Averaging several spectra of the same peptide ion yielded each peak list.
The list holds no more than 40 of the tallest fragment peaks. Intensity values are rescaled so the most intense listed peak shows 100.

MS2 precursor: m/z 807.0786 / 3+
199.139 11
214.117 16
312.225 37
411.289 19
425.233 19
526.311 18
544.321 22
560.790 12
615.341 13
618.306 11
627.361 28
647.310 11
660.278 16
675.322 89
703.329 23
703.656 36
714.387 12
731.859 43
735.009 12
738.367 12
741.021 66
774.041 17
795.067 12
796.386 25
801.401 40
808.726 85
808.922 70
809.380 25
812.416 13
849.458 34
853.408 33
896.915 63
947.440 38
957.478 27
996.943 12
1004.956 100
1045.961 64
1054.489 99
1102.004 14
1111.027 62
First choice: VVIVDTSNEIGGDGDVPHAAIGGAR
Certainty: near certain
Modified residues: none | Chemical formula: C102H167N31O37 | Monoisotopic mass: 2418.2139 Da | Bond coverage: 15 of 24 | Order taken from the database: G14-V16, P17-H18, A20-R25
Peak assignments:
y6	544.321
y7	615.341
y9	849.458
y9++	425.233
y12++	560.790
y13++	618.306
y15++	675.322
y16++	731.859
y17++	796.386
y18++	853.408
y19++	896.915
y20++	947.440
y21++	1004.956
y22++	1054.489
y22+++	703.329
y23++	1111.027
y23+++	741.021
y24+++	774.041
b2	199.139
b3	312.225
b4	411.289
b5	526.311
b6	627.361
b7	714.387
b9	957.478
y22-NH3++	1045.961
y23-H2O++	1102.004
p-NH3+++	801.401
y22+++ 13C	703.656

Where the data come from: Species: Zea mays. Note that fragmentation was by CID.